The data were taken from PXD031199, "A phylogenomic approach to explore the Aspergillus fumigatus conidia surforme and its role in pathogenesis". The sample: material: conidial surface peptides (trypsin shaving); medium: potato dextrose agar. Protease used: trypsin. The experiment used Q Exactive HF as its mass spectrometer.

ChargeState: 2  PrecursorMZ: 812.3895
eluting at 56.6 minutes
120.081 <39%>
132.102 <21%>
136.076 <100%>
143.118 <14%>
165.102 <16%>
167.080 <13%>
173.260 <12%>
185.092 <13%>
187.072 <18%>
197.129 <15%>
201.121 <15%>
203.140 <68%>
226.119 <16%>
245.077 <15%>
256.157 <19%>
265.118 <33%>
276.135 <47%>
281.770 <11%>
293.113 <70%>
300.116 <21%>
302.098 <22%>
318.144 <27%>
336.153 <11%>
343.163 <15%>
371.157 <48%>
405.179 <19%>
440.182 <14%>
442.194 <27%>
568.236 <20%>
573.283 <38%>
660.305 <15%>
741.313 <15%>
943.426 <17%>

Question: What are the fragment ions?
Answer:
- 132.10: y1 +L
- 203.14: y2 +A
- 573.28: y6
- 943.43: y10
- 293.11: b2 +YE
- 440.18: b3 +F
- 568.24: b4 +Q
- 265.12: a2
- 167.08: internal-PS-H2O
- 185.09: internal-PS
- 187.07: internal-DA
- 276.14: internal-FQ
- 300.12: internal-PSD
- 371.16: internal-PSDA
- 405.18: internal-EFQ
- 442.19: internal-PSGEA
- 120.08: imm F
- 136.08: imm Y

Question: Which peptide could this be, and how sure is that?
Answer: YEFQIPSDAPSGEAL, fairly confident, 90%

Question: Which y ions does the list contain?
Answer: y1, y2, y6 and y10.

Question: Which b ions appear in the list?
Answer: b2, b3 and b4.

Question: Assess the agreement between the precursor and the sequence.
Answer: Compared with the calculated m/z (812.3805), the error amounts to +11.1 ppm.

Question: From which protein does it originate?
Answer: DNA-directed RNA polymerase II subunit RPB1 (ALT_0386, A0AAN4PEI0, Aspergillus lentulus), residues 118 to 132; it is shared, with other genes numbering 2.